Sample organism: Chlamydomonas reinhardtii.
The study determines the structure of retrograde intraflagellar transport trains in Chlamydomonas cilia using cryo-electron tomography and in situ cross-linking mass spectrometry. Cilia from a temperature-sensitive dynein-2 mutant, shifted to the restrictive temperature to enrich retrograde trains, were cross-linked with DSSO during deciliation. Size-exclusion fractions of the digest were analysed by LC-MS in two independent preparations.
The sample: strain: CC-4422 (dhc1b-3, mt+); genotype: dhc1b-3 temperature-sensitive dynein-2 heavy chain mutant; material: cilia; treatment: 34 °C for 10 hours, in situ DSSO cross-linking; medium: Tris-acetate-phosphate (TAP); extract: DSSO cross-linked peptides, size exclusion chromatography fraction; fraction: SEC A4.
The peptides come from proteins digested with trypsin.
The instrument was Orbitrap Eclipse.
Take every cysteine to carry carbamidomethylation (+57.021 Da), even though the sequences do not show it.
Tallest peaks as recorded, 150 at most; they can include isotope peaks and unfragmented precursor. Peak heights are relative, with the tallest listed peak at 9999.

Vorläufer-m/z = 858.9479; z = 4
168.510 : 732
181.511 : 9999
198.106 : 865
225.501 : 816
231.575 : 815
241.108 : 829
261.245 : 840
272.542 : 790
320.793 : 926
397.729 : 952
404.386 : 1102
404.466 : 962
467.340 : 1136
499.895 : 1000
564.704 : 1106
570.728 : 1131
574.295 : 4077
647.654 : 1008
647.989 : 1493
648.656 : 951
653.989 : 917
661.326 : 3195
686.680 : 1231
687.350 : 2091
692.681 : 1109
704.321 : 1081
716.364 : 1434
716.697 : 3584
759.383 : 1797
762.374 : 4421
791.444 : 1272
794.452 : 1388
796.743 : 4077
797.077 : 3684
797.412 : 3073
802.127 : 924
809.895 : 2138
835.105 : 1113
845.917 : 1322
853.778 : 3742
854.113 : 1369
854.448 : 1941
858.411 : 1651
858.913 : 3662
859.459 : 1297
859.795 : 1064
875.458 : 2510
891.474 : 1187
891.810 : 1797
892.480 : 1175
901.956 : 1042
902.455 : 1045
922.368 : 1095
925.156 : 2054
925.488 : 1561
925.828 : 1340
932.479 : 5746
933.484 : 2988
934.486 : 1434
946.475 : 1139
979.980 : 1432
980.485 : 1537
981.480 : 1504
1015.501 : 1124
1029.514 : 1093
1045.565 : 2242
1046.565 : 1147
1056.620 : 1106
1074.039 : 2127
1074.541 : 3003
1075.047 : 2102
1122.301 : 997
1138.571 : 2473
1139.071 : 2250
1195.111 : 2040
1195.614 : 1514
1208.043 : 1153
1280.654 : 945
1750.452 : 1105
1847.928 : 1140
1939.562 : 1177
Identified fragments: y5 = 574.30; y6 +S = 661.33; y7 +T = 762.37; y8 +L = 875.46; y9 +G = 932.48; y10 +L = 1045.57; b14^2 = 809.90; b16^2 +AL = 901.96; b19^3 +SSV = 692.68; b20^2 +A = 1074.04; b20^3 = 716.36; b22^3 +QL = 796.74; b18-18^2 = 979.98; b19-18^2 = 1029.51; b20^3 13C = 716.70; b22^3 13C = 797.08; b22^3 13C2 = 797.41; b16^2 13C = 902.46; y9 13C = 933.48; y9 13C2 = 934.49; b18-18^2 13C = 980.49; y10 13C = 1046.57; b20^2 13C = 1074.54; b20^2 13C2 = 1075.05
Putative peptide: SEERDSLHSDHILVALSSVAQLLGLTSGDVQR
Chance of being right: 90%
Modified residues: none
Backbone bonds with an ion: 10 of 31
Source protein: PLAT domain-containing protein (CHLRE_03g166800v5, A0A2K3DWS6)
Taxon: Chlamydomonas reinhardtii
Observed mass: 3431.762 Da
Order taken from the database: S1-V14, A15-L16, S17-V19, Q21-L22, G28-R32